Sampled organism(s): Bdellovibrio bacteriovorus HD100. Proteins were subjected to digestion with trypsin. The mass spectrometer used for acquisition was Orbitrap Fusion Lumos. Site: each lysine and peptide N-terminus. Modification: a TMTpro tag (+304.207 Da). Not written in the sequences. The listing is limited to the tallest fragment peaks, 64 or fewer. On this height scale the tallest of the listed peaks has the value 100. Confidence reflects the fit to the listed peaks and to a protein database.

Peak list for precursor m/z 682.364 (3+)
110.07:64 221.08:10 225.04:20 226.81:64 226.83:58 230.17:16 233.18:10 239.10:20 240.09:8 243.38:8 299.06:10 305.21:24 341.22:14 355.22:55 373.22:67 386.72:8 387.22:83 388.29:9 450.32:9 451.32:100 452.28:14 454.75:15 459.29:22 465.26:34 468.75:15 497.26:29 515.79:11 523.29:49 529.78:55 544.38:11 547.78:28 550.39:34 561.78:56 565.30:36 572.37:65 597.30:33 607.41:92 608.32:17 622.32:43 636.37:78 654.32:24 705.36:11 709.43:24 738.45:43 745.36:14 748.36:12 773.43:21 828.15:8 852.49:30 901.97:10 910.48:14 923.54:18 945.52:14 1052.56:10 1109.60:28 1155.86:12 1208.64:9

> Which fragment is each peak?
451.32 y1 +K; 550.39 y2 +V; 607.41 y3 +G; 738.45 y4 +M; 852.49 y5 +N; 923.54 y6 +A; 1052.56 y7 +E; 1109.60 y8 +G; 705.36 y10^2 +HY; 523.29 b2 +M(ox)A; 636.37 b3 +L; 773.43 b4 +H; 387.22 b4^2; 468.75 b5^2 +Y; 497.26 b6^2 +G; 561.78 b7^2 +E; 597.30 b8^2 +A; 654.32 b9^2 +N; 748.36 b11^2 +MG; 459.29 b2-CH4SO; 572.37 b3-CH4SO; 709.43 b4-CH4SO; 110.07 imm. H; 305.21 cleaved tag

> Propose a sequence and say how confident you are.
1. M(ox)ALHYGEANMGVK - 99%

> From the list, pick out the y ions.
y1, y2, y3, y4, y5, y6, y7, y8 and y10.

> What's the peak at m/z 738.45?
The peak at m/z 738.45 is y4: the last 4 residues (MGVK), charge 1+.